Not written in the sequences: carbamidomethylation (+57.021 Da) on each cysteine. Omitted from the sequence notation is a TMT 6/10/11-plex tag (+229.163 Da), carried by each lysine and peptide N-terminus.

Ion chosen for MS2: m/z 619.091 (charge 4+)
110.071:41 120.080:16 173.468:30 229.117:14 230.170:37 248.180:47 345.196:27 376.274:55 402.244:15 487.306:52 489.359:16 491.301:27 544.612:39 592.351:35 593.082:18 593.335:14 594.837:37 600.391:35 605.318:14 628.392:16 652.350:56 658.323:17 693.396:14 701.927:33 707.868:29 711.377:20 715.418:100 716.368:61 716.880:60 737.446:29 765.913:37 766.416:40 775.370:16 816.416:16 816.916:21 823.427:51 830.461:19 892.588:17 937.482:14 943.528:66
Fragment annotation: 110.071 is imm. H; 229.117 is internal-ID; 230.170 is tag ion; 402.244 is y4; 487.306 is b3; 594.837 is y8^2+; 600.391 is b4; 652.350 is y9^2+; 707.868 is y10-NH3^2+; 715.418 is b5; 765.913 is y11^2+; 766.416 is y11^2+ 13C; 823.427 is y12^2+; 937.482 is y14^2+; 943.528 is b7
Suggested sequence: TVGIDLDVQDYKEHAVGR (confident)
Formula: C103[13C]8H179N27[15N]2O34; Calculated monoisotopic mass: 2472.3378 Da; Explained intensity: 48%; Source protein: 2-isopropylmalate synthase (CTHT_0012270, G0S142); Taxon: Chaetomium thermophilum; Neutral mass: 2472.335 Da

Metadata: The sample was sourced from Thermochaetoides thermophila. Conditions of this sample: strain: CGMCC 3.17990; material: mycelium; medium: CCM medium; time: 3 days growth; temperature: 30, 50 and 55 °C mixed in one TMT set; fraction: 9. Enzyme: trypsin. The mass spectrometer used was Q Exactive Plus, with HCD as the fragmentation method.